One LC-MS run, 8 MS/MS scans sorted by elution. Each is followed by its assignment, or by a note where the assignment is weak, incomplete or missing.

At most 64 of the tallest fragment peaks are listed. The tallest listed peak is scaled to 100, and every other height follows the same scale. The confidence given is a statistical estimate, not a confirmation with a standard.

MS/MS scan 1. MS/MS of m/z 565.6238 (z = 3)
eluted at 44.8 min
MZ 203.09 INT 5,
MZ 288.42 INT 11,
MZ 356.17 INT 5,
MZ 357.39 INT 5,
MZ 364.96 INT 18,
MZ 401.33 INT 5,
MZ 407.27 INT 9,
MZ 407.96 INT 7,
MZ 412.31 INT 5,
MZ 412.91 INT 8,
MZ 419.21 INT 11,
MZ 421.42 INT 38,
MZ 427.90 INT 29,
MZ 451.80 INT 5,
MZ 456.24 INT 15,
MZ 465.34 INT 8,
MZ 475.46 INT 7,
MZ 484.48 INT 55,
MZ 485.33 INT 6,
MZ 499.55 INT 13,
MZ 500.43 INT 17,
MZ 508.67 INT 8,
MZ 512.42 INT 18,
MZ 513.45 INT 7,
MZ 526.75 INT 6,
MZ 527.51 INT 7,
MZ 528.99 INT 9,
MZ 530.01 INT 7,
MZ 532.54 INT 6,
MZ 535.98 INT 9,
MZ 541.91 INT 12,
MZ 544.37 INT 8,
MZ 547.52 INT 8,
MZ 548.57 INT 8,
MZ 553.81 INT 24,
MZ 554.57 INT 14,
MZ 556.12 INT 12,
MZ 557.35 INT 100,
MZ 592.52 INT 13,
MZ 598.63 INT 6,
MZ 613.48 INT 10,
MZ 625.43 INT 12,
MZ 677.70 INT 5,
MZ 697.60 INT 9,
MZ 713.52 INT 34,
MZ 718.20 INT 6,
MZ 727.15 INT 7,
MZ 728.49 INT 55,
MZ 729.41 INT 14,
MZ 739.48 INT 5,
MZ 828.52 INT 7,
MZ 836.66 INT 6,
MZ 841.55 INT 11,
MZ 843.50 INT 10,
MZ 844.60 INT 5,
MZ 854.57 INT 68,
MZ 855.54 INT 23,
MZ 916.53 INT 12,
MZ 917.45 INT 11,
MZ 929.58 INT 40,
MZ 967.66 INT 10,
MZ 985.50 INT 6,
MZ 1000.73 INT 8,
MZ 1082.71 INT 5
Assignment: NKQELDIN(+0.98)NITTYK [strong, 85%]; alternatively NKQELDINN(+0.98)ITTYK [very weak, 15%]
Marked peaks (first sequence):
  854.57 y7
  728.49 b6
  484.48 y8++
  421.42 b7++
  427.90 y7++
  855.54 y7 iso1
  512.42 y4
  364.96 b6++
  500.43 b4
  729.41 b6 iso1
  592.52 b10++
  625.43 y5
  541.91 y9++
  841.55 b7
  967.66 y8
  613.48 b5
  535.98 b9++
  727.15 y12++
  475.46 y8-H2O++
  513.45 y4 iso1
  598.63 y10++
  1082.71 y9
  739.48 y6
  412.31 b7-H2O++

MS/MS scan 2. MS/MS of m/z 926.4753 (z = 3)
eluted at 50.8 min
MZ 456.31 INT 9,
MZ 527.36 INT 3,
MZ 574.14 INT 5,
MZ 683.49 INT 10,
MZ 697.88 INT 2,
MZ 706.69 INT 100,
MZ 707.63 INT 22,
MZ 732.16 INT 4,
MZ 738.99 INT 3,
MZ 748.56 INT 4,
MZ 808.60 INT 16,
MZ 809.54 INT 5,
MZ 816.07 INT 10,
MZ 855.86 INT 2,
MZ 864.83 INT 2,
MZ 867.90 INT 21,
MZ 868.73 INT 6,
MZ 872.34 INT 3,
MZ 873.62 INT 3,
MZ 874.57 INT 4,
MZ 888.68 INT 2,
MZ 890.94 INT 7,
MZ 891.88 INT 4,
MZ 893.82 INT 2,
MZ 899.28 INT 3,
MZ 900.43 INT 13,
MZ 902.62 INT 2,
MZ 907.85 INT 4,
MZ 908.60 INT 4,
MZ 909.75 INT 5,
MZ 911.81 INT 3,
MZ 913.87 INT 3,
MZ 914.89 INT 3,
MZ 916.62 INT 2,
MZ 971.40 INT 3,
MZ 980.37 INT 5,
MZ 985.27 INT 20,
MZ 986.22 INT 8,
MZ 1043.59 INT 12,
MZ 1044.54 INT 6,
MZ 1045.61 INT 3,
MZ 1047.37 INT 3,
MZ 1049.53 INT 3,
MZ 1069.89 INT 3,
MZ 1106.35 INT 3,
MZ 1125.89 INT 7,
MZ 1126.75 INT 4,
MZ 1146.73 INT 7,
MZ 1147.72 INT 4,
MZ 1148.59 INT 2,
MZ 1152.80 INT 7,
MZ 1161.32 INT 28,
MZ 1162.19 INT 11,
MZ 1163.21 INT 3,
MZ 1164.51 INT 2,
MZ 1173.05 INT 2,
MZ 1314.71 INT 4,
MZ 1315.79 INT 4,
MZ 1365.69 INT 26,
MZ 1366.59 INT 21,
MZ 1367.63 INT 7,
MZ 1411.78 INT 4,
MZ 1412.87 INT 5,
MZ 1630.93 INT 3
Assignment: YSEATEHPGAPPQPPAPLQPALAPPSR with an M+1 precursor [moderate, 75%]; alternatively YSEATEHPGAPPQ(+0.98)PPAPLQPALAPPSR [very weak, 5%]; alternatively YSEATEHPGAPPQPPAPLQ(+0.98)PALAPPSR [very weak, 5%]
Marked peaks (first sequence):
  706.69 y14++
  1161.32 b23++
  1365.69 b13
  1366.59 b13 iso1
  867.90 y17++
  985.27 b19++
  808.60 y8
  1043.59 b10
  816.07 b16++
  683.49 b13++
  456.31 y4
  1146.73 y11
  1044.54 b10 iso1
  809.54 y8 iso1
  1147.72 y11 iso1
  1411.78 y14
  1630.93 b16
  527.36 y5

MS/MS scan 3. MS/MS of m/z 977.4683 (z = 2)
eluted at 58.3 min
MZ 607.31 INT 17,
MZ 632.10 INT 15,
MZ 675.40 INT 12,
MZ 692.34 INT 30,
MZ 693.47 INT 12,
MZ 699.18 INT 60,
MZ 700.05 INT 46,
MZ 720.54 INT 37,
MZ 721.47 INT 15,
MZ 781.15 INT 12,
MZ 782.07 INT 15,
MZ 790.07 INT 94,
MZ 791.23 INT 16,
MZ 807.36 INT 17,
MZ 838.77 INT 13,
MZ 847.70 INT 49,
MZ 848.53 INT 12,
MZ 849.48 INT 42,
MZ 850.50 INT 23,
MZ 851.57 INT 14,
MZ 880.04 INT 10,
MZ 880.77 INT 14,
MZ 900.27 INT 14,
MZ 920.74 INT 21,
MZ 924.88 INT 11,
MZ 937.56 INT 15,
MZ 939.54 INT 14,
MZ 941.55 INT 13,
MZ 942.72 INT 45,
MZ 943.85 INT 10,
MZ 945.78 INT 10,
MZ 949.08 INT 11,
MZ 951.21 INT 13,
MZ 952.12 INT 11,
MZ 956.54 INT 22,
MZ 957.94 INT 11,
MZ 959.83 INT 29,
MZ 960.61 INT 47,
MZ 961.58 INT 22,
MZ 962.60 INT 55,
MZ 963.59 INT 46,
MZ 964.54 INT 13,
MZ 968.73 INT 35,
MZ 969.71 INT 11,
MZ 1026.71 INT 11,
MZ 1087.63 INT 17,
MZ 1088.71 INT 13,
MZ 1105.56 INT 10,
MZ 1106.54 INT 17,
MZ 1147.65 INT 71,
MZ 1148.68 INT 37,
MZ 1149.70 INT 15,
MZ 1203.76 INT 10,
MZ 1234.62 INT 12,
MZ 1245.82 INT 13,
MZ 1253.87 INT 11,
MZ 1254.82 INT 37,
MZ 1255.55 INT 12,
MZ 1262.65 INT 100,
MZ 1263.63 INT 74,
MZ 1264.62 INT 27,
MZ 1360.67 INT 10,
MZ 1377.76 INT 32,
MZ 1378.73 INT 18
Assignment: LFDSNN(+0.98)DGKLELTEMAR [very strong, 98%]
Marked peaks:
  1262.65 y11
  790.07 y14++
  1263.63 y11 iso1
  1147.65 y10
  962.60 y8
  847.70 y15++
  849.48 y7
  720.54 y6
  1148.68 y10 iso1
  968.73 precursor-H2O++
  1377.76 y12
  692.34 b6
  850.50 y7 iso1
  1378.73 y12 iso1
  807.36 b7
  607.31 y5
  1087.63 b10-H2O
  721.47 y6 iso1
  632.10 y11++
  1088.71 b10-H2O iso1
  675.40 b6-NH3
  1234.62 b11
  693.47 b6 iso1
  1105.56 b10
  1360.67 y12-NH3

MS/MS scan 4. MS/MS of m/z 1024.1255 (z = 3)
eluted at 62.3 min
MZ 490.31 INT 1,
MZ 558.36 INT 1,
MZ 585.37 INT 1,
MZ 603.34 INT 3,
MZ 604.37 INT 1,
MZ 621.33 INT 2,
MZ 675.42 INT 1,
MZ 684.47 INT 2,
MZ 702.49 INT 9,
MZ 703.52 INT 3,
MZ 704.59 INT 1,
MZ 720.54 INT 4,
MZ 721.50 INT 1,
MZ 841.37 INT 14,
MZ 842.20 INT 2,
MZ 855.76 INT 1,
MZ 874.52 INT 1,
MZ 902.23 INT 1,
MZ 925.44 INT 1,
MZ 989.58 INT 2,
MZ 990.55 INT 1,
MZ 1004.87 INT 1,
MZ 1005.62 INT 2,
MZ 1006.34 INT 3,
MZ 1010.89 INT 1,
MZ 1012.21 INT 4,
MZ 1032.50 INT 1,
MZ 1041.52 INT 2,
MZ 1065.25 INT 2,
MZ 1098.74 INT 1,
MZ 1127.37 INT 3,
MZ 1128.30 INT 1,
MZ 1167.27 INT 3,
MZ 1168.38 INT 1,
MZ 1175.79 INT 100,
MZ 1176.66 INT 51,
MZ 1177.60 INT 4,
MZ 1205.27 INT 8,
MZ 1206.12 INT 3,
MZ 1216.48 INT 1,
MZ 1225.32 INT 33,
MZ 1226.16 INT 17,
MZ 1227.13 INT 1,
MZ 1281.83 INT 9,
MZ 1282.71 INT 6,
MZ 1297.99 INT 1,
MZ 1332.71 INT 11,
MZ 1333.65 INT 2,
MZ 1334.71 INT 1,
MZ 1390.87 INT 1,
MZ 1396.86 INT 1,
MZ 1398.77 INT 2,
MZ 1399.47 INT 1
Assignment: YDGATIVPGDQGADYQHFIQ(+0.98)QC(+57.02)TDDVR [weak, 40%]; alternatively YDGATIVPGDQGADYQHFIQQ(+0.98)C(+57.02)TDDVR [weak, 40%]; alternatively YDGATIVPGDQGADYQ(+0.98)HFIQQC(+57.02)TDDVR [very weak, 5%]
Marked peaks (first sequence):
  1175.79 y20++
  1332.71 y23++ or b24-H2O++
  702.49 b7-H2O
  1281.83 y22++
  720.54 b7
  603.34 b6-H2O
  1167.27 y20-H2O++
  703.52 b7-H2O iso1
  621.33 b6
  1041.52 y17++
  604.37 b6-H2O iso1
  721.50 b7 iso1

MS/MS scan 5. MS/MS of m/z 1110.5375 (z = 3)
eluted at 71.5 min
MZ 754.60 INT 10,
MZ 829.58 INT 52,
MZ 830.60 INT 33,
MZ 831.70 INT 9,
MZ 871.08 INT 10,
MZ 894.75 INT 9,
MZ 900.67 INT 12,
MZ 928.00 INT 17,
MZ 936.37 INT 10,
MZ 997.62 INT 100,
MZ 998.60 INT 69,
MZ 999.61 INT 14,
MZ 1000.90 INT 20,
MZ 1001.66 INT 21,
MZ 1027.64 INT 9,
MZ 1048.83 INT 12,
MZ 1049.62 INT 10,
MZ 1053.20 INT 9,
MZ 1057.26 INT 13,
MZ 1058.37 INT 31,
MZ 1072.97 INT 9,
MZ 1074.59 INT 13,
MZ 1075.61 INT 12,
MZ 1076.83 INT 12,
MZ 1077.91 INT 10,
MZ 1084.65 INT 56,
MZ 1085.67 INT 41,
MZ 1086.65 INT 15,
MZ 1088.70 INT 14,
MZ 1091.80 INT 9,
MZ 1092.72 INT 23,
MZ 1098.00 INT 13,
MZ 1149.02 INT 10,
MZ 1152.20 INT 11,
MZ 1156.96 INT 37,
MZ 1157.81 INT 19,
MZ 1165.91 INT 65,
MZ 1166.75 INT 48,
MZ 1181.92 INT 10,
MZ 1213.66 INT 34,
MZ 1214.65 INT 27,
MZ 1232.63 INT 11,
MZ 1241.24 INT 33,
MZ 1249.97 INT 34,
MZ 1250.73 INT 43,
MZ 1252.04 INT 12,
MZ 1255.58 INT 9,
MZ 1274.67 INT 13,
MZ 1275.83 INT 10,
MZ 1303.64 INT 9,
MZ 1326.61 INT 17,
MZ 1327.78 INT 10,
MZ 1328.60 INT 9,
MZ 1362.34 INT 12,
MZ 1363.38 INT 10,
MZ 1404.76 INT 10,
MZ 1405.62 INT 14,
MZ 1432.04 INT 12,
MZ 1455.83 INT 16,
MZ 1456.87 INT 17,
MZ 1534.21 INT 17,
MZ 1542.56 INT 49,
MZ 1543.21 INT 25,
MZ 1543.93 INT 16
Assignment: FGAYMQVHIQN(+0.98)DGPVTIELESPAPGAASSDPK with an M+2 precursor [weak, 45%]; alternatively FGAYMQ(+0.98)VHIQNDGPVTIELESPAPGAASSDPK with an M+2 precursor [very weak, 15%]; alternatively FGAYMQVHIQNDGPVTIELESPAPGAASSDPK with an M+3 precursor [very weak, 15%]; alternatively FGAYMQVHIQ(+0.98)NDGPVTIELESPAPGAASSDPK with an M+2 precursor [very weak, 10%]
Marked peaks (first sequence):
  997.62 y11
  998.60 y11 iso1
  1165.91 b21++
  1084.65 y12
  829.58 y9
  1085.67 y12 iso1
  1213.66 y13
  1249.97 b23++
  1241.24 b23-H2O++
  830.60 y9 iso1
  1058.37 b19++
  1001.66 b18++
  1456.87 y15 iso1
  1455.83 y15
  1405.62 b12
  900.67 y10

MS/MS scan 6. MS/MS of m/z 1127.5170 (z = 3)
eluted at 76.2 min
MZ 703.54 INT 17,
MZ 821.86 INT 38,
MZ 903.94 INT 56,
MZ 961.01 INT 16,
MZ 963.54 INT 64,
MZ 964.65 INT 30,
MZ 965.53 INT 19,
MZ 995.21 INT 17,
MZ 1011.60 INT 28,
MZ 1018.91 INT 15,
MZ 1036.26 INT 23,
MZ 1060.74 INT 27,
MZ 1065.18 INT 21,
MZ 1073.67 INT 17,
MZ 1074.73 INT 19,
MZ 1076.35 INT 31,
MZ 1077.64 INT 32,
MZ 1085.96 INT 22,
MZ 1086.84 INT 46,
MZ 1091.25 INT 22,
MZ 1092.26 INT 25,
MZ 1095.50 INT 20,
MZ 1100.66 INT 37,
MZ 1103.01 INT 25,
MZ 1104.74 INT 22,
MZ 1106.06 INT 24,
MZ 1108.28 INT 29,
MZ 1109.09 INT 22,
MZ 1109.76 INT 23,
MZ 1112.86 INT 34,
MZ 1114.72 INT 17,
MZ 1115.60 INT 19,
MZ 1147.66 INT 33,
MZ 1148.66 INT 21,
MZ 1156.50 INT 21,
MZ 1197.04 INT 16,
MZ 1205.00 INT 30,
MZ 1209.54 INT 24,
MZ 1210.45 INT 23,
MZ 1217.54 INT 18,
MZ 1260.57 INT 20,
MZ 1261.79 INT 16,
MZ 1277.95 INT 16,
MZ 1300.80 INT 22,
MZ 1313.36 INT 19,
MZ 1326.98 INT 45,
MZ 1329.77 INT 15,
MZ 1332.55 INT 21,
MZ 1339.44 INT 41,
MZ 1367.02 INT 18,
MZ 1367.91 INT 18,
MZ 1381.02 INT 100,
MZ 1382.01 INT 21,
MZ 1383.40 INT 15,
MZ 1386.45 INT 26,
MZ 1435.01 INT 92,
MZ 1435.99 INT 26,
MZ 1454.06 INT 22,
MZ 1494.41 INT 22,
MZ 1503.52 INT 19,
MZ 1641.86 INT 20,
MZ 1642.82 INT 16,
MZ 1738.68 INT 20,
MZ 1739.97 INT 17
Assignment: FQVPSGSPC(+57.02)IC(+57.02)AFGTEPN(+0.98)AVIAIC(+57.02)ADGSYYK [strong, 85%]
Marked peaks:
  963.54 y8
  1339.44 y24++
  821.86 y15++
  1147.66 y10
  1076.35 y9
  964.65 y8 iso1
  1011.60 b19++
  1148.66 y10 iso1
  1738.68 b16
  1260.57 y11
  1074.73 y20++
  703.54 b7
  1073.67 b10
  1383.40 y25++

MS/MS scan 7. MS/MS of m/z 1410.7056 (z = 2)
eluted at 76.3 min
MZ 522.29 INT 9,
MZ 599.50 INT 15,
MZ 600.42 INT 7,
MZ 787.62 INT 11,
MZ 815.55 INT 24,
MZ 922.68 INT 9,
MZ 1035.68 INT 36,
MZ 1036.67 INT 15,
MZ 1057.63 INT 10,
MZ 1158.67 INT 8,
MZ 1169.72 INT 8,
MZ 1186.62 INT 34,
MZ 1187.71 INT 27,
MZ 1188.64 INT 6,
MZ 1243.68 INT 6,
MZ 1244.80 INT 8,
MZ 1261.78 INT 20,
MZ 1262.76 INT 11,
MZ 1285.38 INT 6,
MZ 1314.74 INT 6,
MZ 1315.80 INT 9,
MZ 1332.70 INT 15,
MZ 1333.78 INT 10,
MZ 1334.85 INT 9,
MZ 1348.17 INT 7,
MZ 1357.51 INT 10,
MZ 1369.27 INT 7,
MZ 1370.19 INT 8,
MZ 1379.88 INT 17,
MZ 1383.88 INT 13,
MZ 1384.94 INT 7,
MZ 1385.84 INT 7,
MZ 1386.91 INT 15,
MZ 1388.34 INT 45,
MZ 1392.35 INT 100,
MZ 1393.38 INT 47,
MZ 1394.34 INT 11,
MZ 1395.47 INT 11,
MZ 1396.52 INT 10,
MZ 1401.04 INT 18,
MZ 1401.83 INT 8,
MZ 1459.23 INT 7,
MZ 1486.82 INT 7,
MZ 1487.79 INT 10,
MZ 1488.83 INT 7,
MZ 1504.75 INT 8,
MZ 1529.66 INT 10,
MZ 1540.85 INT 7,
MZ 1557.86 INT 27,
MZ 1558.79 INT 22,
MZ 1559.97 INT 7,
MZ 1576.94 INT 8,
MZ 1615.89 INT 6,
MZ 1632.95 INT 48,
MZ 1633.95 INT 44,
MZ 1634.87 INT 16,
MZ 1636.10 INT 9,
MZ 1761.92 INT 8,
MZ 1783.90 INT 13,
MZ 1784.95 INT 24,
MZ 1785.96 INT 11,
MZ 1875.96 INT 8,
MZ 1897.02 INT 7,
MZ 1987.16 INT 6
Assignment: RLSLESEGANEGATAAPELSALEEAFR with an M+2 precursor [strong, 90%]
Marked peaks:
  1632.95 y16
  1633.95 y16 iso1
  1035.68 y9
  1186.62 b11
  1557.86 b16
  1187.71 b11 iso1
  815.55 b7
  1558.79 b16 iso1
  1261.78 y11
  1401.04 precursor-H2O++
  1332.70 y12
  1036.67 y9 iso1
  599.50 b5
  1783.90 b18
  787.62 a7
  1262.76 y11 iso1
  1057.63 b10
  1487.79 y14-NH3
  1333.78 y12 iso1
  522.29 y4
  922.68 y8
  1315.80 y12-NH3
  1158.67 a11
  1169.72 b11-NH3
  1244.80 y11-NH3
  1761.92 y17
  1504.75 y14
  1875.96 y18
  1540.85 b16-NH3
  1488.83 y14-NH3 iso1
  600.42 b5 iso1
  1897.02 b19
  1987.16 y20-NH3
  1615.89 y16-NH3
  1243.68 b12

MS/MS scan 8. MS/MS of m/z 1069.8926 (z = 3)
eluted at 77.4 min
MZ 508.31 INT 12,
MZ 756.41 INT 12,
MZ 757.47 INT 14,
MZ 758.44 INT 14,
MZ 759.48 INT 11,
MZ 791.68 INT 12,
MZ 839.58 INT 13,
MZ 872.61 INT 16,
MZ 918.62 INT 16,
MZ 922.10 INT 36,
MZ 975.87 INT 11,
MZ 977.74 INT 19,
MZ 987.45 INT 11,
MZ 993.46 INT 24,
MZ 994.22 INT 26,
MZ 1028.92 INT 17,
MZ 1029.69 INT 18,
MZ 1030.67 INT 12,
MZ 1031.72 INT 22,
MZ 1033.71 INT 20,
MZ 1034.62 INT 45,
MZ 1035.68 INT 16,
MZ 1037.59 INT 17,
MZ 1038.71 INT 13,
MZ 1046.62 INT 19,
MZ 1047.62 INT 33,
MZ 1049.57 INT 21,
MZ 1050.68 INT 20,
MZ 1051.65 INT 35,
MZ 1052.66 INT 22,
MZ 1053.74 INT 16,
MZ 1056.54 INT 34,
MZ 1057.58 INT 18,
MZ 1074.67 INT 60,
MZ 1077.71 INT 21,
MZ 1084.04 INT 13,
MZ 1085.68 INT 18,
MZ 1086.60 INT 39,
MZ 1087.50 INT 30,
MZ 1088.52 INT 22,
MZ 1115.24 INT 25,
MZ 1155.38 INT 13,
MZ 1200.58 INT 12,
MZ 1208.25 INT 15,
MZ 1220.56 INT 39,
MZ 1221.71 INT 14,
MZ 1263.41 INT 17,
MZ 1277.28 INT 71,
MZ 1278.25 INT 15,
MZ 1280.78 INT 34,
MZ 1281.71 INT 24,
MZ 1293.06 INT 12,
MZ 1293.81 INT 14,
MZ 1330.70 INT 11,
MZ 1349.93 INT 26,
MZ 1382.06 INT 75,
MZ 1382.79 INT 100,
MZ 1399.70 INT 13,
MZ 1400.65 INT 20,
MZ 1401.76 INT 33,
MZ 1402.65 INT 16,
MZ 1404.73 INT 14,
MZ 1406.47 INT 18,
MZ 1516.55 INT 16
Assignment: VEDVPIPVHYPPESQQGLWGGEGLILGYR with an M+2 precursor [strong, 90%]
Marked peaks:
  1382.06 y25++
  1277.28 y23++
  1034.62 y10
  1220.56 y11
  1086.60 b19++
  922.10 y25+++
  1349.93 b25++
  1115.24 b20++
  993.46 b18++ or y27+++
  1077.71 b19-H2O++
  977.74 y9
  1406.47 b26++
  1028.92 y19++
  1035.68 y10 iso1
  1516.55 b28++
  1208.25 b22++
  1221.71 y11 iso1
  791.68 y7
  508.31 y4
  1293.06 b24++

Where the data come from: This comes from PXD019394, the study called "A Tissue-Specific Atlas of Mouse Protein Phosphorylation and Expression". The sample was obtained from Mus musculus. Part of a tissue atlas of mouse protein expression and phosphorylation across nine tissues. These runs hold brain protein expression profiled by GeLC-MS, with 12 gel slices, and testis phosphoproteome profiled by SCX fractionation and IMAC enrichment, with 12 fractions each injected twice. Sample conditions: run type: fraction series; material: brain; extract: whole proteome, in-gel tryptic digest; fraction: 10. Cleavage enzyme: trypsin. Spectra were recorded on LTQ Orbitrap using CID fragmentation. Low-resolution MS/MS; allow 0.5 m/z on fragment masses.